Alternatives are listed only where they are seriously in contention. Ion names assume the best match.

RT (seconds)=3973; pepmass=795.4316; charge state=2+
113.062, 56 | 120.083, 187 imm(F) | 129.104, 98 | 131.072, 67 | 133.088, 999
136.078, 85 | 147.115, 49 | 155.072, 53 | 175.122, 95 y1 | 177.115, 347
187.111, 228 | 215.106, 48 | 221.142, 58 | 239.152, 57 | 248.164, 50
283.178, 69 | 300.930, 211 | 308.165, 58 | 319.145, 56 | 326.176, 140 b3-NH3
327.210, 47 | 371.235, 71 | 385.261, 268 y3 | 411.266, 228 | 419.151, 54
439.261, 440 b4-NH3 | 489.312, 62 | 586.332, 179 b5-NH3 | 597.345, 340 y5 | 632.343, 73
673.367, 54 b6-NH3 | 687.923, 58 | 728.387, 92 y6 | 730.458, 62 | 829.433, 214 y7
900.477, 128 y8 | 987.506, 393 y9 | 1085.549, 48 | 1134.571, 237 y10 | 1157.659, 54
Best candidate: QTLLFSATMPDPIR - 0.99
Formula: C71H116N18O21S; Monoisotopic mass: 1588.8283 Da; Precursor error: +12.8 ppm; Matched intensity: 45%; Backbone bonds with an ion: 8 of 13; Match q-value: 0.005; Protein: DEAD-box ATP-dependent RNA helicase CshA (cshA, A0A2X0QDV6); Location: 177-190; Species: Brochothrix thermosphacta; Precursor neutral mass: 1588.849 Da; Order not shown by the fragments: Q1-L4, P10-D11, P12-I13

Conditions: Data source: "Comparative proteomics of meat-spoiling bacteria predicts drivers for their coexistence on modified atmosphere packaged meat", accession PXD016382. The sample: material: bacterial cells; medium: meat simulation medium; time: exponential growth phase. Digestion protease: trypsin. Spectra were acquired by HCD fragmentation; the instrument was Q Exactive HF-X.